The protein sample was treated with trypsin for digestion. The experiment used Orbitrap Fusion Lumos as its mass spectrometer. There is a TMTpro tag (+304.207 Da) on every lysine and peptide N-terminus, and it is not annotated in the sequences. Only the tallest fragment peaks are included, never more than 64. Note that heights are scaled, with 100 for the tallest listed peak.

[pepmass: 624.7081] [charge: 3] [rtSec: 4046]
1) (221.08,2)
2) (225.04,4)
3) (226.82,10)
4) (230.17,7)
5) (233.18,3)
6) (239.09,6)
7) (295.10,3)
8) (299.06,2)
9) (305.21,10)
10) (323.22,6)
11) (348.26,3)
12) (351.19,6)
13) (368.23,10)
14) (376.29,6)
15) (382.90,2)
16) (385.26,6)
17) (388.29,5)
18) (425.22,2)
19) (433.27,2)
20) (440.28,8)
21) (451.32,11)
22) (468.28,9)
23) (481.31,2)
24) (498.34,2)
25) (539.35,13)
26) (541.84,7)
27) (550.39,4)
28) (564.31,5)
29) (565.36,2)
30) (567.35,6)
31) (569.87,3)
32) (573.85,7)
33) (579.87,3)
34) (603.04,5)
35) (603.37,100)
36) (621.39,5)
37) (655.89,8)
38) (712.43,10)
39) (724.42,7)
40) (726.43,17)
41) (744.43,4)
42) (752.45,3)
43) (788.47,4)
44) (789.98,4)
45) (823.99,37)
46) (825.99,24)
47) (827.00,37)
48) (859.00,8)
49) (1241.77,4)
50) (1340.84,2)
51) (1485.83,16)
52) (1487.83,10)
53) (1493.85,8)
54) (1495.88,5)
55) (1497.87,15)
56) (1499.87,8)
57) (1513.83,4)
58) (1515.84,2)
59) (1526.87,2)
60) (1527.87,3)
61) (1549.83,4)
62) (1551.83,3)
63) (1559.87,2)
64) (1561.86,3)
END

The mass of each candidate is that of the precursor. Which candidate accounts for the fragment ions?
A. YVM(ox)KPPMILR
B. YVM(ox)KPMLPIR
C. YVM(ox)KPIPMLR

The answer is B. Matched b and y fragment ions: 5 for A, 8 for B and 5 for C.

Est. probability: 99%
Peak annotations:
* 385.26 = y3
* 498.34 = y4
* 726.43 = y6
* 579.87 = y7++
* 468.28 = b1
* 567.35 = b2
* 573.85 = b4++
* 744.43 = b7++
* 368.23 = y3-NH3
* 481.31 = y4-NH3
* 1241.77 = y8-CH4SO
* 1340.84 = y9-CH4SO
* 440.28 = a1
* 539.35 = a2
* 603.37 = precursor-CH4SO+++
* 305.21 = tag ion